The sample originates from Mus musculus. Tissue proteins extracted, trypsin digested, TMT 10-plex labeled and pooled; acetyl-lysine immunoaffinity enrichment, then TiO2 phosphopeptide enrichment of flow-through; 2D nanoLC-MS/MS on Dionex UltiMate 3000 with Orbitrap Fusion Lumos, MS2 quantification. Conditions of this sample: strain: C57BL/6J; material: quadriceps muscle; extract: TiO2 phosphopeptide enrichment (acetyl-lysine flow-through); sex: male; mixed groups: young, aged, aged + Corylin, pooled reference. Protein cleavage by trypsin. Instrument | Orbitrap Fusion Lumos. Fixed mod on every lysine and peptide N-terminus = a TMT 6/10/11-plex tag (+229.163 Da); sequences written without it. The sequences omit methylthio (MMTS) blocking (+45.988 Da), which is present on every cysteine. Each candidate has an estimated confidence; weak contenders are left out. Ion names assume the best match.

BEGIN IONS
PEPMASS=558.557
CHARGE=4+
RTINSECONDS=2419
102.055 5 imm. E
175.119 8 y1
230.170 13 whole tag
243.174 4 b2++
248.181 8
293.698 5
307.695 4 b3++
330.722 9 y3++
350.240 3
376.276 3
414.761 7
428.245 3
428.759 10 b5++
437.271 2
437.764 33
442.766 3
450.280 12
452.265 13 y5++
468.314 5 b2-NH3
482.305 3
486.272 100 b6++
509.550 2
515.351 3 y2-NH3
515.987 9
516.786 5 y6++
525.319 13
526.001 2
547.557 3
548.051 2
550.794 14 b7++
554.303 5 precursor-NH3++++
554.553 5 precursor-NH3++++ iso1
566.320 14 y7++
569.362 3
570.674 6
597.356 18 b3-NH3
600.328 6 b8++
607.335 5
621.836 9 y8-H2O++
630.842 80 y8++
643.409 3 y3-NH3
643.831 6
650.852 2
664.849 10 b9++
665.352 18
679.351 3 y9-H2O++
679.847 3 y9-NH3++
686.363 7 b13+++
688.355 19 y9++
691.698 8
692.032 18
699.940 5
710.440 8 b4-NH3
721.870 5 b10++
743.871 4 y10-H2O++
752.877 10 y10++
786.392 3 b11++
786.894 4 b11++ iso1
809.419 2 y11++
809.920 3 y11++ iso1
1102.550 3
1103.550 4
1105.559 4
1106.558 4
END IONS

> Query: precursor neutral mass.
2230.199 Da, the result of (m/z minus 1.00728) times 4.

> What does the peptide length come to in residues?
The peptide is 14 residues long.

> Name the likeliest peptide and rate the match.
VRELEN[+0.9840]EVENEQKR
Chance of being right: 99%

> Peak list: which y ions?
y1, y3, y5, y6, y7, y8, y9, y10 and y11.

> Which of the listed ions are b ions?
b2, b3, b5, b6, b7, b8, b9, b10, b11 and b13.